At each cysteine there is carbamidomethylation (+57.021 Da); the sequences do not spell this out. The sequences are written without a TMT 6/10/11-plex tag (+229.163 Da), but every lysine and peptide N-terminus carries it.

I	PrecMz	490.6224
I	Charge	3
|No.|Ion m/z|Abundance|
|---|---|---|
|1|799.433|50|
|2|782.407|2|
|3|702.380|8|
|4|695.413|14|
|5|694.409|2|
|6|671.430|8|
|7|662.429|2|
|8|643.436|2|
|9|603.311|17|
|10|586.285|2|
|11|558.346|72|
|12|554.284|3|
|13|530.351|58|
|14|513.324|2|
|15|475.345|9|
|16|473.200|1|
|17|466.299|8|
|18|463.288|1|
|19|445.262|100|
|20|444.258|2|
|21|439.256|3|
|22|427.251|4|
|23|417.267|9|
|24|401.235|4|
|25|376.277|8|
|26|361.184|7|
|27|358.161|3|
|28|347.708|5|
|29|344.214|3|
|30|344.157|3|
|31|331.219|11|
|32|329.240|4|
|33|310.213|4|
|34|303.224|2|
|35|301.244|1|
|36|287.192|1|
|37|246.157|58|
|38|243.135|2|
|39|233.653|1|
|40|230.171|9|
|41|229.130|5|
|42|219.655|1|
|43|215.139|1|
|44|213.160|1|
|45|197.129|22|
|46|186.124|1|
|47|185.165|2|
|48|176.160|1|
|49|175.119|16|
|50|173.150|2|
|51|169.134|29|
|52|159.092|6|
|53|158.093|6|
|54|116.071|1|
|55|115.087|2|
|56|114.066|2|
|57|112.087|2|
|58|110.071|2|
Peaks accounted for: 175.119 (y1 +R), 246.157 (y2 +A), 361.184 (y3 +D), 603.311 (y5 +IE), 702.380 (y6 +V), 799.433 (y7 +P), 331.219 (b1 +T), 445.262 (b2 +N), 558.346 (b3 +I), 671.430 (b4 +I), 158.093 (y1-NH3), 229.130 (y2-NH3), 344.157 (y3-NH3), 473.200 (y4-NH3), 586.285 (y5-NH3), 782.407 (y7-NH3), 427.251 (b2-H2O), 303.224 (a1), 417.267 (a2), 530.351 (a3), 643.436 (a4), 169.134 (internal-PV-CO), 185.165 (internal-VI-CO), 197.129 (internal-PV), 213.160 (internal-VI), 215.139 (internal-IE-CO), 243.135 (internal-IE), 310.213 (internal-IPV), 358.161 (internal-IED), 439.256 (internal-PVIE), 554.284 (internal-PVIED), 112.087 (imm R-NH3), 230.171 (tag ion)
Rank 1: TNIIPVIEDAR (uncertain, 55%); TNIIPVLEDAR (uncertain, 40%)
I/L variants: identical fragment masses.

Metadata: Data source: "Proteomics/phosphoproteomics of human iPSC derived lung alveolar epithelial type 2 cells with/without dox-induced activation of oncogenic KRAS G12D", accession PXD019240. Sample species: Homo sapiens. Recorded for this sample: strain: iPSC line with NKX2-1 GFP and SFTPC tdTomato reporters; material: iPSC-derived alveolar epithelial type 2 cells; genotype: doxycycline-inducible KRAS G12D in AAVS1; extract: whole proteome; tmt mix: doxycycline vs vehicle. The digestion used trypsin. The peptides were measured on Q Exactive HF-X. Processing: isotope clusters collapsed and converted to charge 1; other peaks left as measured.